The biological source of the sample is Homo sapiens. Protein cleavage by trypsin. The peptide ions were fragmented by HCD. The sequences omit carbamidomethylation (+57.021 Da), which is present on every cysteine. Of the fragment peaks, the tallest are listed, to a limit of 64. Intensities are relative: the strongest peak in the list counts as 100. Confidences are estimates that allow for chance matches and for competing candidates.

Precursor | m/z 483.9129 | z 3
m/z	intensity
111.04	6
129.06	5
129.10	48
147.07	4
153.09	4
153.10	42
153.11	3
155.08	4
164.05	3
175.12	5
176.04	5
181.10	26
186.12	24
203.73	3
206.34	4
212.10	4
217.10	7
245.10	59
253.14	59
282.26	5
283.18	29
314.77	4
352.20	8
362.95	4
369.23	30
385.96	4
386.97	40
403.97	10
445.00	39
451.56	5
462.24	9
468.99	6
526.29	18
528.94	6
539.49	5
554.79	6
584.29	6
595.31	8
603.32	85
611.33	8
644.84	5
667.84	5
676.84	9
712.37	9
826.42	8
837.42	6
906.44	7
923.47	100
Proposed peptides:
#1 PM[+15.9949]PGKPNTQNPPR, firm, 99%
Modifications: oxidation on M2
Precursor mass error: -1.8 ppm
Matched intensity: 58%
Protein match: Transport and Golgi organization protein 1 homolog (MIA3, Q5JRA6)
Protein positions: 1645-1657
Protein's organism: Homo sapiens
Neutral mass: 1448.717 Da
What each peak is: {"y1": 175.12, "y3": 369.23, "y5": 611.33, "y6": 712.37, "y7": 826.42, "y8": 923.47, "y8²⁺": 462.24, "y9²⁺": 526.29, "y10²⁺": 554.79, "y11²⁺": 603.32, "y12²⁺": 676.84, "y12³⁺": 451.56, "b2": 245.10, "y3-NH3": 352.20, "y8-NH3": 906.44, "y12-CH4SO²⁺": 644.84, "b2-CH4SO": 181.10, "a2": 217.10, "int(PG)": 155.08, "int(GK)": 186.12, "int(PN)": 212.10, "int(PGK)": 283.18}